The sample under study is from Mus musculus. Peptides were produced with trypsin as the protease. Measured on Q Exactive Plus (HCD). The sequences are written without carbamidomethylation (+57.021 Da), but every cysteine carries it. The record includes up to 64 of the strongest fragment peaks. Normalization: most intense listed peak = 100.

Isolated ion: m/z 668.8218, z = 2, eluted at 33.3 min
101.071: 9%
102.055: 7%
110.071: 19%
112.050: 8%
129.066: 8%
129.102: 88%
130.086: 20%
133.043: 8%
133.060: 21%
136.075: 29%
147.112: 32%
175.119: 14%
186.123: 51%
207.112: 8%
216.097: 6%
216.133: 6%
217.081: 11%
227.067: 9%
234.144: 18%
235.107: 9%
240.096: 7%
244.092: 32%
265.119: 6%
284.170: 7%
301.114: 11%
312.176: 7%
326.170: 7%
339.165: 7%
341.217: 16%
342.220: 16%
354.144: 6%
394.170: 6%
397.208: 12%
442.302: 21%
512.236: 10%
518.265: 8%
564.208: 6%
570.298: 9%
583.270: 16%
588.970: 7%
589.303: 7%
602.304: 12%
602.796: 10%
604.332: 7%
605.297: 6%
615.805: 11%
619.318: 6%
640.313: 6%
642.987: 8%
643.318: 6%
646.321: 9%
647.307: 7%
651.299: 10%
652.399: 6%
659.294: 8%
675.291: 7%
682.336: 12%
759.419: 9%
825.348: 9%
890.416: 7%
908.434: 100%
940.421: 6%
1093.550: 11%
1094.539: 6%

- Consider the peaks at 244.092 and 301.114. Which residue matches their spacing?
  A gap of 57.022 fits glycine (G), residue mass 57.021.

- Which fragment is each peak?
  y1 (147.112); y2 (234.144); y3 (397.208); y5 (583.270); y6 (682.336); y8 (908.434); y10 (1093.550); b2 (244.092); b3 (301.114); y1-H2O (129.102); y1-NH3 (130.086); y2-H2O (216.133); y8-H2O (890.416); y11-H2O++ (602.304); y11-NH3++ (602.796); b2-NH3 (227.067); a2 (216.097); int(PEV) (326.170); int(PEVGE) (512.236); Imm-Q (101.071); Imm-E (102.055); Imm-Y (136.075)

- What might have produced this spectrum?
  DQGKPEVGEYSK - 0.99

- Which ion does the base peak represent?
  m/z 908.434 is assigned as y8, that is, the last 8 residues (PEVGEYSK), charge 1+.

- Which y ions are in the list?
  y1, y2, y3, y5, y6, y8 and y10.

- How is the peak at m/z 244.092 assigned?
  m/z 244.092 is due to b2, that is, the first 2 residues (DQ), charge 1+.

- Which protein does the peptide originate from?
  Citron Rho-interacting kinase (Cit, P49025), residues 614 to 625.